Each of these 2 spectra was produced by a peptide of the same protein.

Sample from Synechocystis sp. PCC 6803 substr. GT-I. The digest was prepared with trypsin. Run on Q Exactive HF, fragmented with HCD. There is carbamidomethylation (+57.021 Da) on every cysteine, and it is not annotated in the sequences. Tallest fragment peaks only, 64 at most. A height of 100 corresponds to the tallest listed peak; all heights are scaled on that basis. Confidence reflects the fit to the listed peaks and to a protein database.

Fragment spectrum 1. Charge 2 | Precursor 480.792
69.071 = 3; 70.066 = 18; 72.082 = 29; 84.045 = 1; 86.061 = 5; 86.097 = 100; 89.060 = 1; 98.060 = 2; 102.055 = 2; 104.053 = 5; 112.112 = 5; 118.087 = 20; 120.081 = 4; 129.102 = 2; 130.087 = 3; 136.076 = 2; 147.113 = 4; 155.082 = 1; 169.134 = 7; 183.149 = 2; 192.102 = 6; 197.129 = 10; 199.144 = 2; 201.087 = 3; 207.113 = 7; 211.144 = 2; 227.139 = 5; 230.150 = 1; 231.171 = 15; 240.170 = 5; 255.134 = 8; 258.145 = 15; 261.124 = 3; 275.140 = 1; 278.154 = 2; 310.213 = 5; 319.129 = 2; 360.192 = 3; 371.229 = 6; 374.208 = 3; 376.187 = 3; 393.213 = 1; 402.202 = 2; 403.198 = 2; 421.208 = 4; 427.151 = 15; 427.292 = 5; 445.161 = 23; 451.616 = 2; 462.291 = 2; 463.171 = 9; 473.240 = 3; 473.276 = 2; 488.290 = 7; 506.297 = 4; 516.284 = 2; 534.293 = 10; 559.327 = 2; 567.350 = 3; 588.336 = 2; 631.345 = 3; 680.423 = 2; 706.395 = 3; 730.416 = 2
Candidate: SGILYPVIV
How sure: 99%
Other possibilities: -
Matched peaks: immonium L/I 86.097, immonium V 72.082, y1 118.087, immonium P 70.066, y2 231.171, b3 258.145, b5 534.293, int(PV) 197.129, int(PV-CO) 169.134, b4 371.229, int(PVI) 310.213, y4 427.292, a5 506.297, int(LYP) 374.208, int(YPV) 360.192, int(YP) 261.124, b6 631.345, b7 730.416, immonium Y 136.076, b5-H2O 516.284, int(LYPV) 473.276, a3 230.150

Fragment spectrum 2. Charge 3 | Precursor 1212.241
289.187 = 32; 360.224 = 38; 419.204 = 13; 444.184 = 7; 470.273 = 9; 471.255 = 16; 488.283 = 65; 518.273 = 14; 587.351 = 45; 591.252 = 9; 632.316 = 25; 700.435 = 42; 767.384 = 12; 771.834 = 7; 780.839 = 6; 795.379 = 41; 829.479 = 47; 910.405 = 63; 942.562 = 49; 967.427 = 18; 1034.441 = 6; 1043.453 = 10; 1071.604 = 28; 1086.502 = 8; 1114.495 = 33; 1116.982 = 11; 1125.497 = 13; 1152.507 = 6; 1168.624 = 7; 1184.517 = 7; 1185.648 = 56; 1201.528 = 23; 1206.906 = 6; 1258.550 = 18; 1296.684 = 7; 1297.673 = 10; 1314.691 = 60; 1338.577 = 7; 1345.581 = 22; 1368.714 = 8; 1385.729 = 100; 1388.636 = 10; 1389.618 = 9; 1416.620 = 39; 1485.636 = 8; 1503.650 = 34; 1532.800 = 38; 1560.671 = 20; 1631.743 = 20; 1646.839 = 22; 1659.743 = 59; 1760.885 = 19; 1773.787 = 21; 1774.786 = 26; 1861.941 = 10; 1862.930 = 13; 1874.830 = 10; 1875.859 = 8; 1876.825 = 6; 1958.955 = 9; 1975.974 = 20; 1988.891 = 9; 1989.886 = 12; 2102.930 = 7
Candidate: FDRVNYN(+0.98)GFSGSASGVNTNNFAENELELVQAAAK
How sure: 99%
Other possibilities: -
Matched peaks: y13 1385.729, y5 488.283, b7 910.405, y12 1314.691, b16 1659.743, y11 1185.648, y9 942.562, y8 829.479, y6 587.351, y7 700.435, b6 795.379, b13 1416.620, y4 360.224, y14 1532.800, b14 1503.650, b9 1114.495, y3 289.187, y10 1071.604, b17 isotope 1774.786, b5 632.316, b10 1201.528, b12 1345.581, y15 1646.839, b17 1773.787, b15 1560.671, y18 1975.974, a16 1631.743, y16 1760.885, b11 1258.550, b8 967.427, y5-NH3 471.255, b4 518.273, b3 419.204, y17 isotope 1862.930, b21^2+ 1125.497, a6 767.384, b19 isotope 1989.886, b21-NH3^2+ 1116.982, b18 1874.830, y17 1861.941, b20-NH3^2+ 1043.453, y12-NH3 1297.673, y18-NH3 1958.955, b19 1988.891, a9 1086.502, b14-H2O 1485.636, y12-H2O 1296.684, int(NTNN) 444.184, b15-H2O^2+ 771.834, b20 2102.930, y11-NH3 1168.624, b25-NH3^2+ 1338.577, b22-NH3^2+ 1152.507, b15^2+ 780.839

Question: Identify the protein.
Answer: Photosystem I reaction center subunit IV (psaE, P12975).

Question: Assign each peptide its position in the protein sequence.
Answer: SGILYPVIV (31-39), FDRVNYNGFSGSASGVNTNNFAENELELVQAAAK (41-74).

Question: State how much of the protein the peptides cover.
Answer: 43 of 74 amino acid residues (58%).